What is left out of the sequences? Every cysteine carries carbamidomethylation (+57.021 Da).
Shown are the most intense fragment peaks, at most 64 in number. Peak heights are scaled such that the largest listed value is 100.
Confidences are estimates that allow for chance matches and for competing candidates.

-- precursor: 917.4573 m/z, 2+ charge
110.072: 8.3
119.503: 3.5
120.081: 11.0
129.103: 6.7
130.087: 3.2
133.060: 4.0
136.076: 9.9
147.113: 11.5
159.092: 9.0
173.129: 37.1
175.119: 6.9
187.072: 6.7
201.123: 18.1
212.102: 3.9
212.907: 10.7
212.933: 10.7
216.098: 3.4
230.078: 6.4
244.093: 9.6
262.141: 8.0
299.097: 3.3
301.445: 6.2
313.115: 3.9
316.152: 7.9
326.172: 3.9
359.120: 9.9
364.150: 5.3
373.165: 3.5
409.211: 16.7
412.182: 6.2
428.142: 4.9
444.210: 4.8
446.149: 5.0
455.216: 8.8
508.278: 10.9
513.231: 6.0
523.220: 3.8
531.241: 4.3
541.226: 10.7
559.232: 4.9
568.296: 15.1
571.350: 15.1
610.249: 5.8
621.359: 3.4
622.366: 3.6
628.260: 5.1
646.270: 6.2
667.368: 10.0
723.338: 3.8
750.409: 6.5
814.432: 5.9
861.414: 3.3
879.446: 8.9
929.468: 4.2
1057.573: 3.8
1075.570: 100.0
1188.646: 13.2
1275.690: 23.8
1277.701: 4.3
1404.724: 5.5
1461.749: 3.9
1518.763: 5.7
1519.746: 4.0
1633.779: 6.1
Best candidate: SLDGGESLPVEELVFDK
How sure: almost certain
Also possible: none
Modifications: none
Chemical formula: C81H128N18O30
Theoretical neutral mass: 1832.9044 Da
Intensity explained: 72%
Protein: Sialidase-1 (neu1, Q1LWP9)
Ions assigned:
1075.570: y9
173.129: a2
1275.690: y11
201.123: b2
409.211: y3
568.296: int. PVEEL
1188.646: y10
147.113: y1
120.081: imm F
508.278: y4
541.226: b6-H2O
667.368: int. PVEELV
359.120: int. DGGE
244.093: int. GGE
879.446: y7
455.216: int. PVEE
262.141: y2
316.152: b3
129.103: y1-H2O
187.072: int. GE
750.409: y6
230.078: int. DGG
412.182: b5-H2O
646.270: b7
1633.779: y15
1518.763: y14
1404.724: y12
628.260: b7-H2O
559.232: b6
531.241: a6
1461.749: y13
326.172: int. PVE
1057.573: y9-H2O
373.165: b4
621.359: y5
130.087: y1-NH3

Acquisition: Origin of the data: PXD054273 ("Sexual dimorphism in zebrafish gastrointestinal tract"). The biological source of the sample is Danio rerio. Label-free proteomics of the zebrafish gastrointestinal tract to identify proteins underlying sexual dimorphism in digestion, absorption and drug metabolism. The sample: material: gastrointestinal tract. The proteins had been digested by trypsin. For these measurements the instrument was Q Exactive HF and fragmentation was done by HCD.